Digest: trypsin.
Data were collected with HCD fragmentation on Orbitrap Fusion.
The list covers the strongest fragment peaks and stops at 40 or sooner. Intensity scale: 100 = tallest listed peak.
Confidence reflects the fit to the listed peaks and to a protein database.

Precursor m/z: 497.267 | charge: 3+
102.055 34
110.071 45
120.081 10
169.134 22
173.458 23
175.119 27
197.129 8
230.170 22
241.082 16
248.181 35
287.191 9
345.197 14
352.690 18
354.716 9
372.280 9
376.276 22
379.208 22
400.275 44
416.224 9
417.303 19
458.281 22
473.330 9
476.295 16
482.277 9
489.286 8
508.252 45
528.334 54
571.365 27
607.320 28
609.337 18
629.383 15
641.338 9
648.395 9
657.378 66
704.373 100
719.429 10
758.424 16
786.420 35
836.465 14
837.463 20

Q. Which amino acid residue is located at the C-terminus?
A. Arginine (R).

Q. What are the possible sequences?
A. (+229.16)-GLQEEPVEGFR
Match probability: 99%

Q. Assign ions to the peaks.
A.
m/z 704.373: y6
m/z 657.378: b4
m/z 528.334: b3
m/z 508.252: y4
m/z 400.275: b2
m/z 786.420: b5
m/z 102.055: imm(E)
m/z 607.320: y5
m/z 175.119: y1
m/z 230.170: cleaved tag
m/z 169.134: int PV-CO
m/z 379.208: y3
m/z 352.690: y6++
m/z 758.424: a5
m/z 629.383: a4
m/z 120.081: imm(F)
m/z 372.280: a2
m/z 287.191: b1
m/z 197.129: int PV

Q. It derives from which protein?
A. Ubiquitin-conjugating enzyme E2 R1 (CDC34, P49427), residues 19 to 29.

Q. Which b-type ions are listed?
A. b1, b2, b3, b4 and b5.

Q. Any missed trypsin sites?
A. Zero missed sites.

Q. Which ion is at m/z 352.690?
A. The peak at m/z 352.690 is the ion y6++, which here means the last 6 residues (PVEGFR), charge 2+.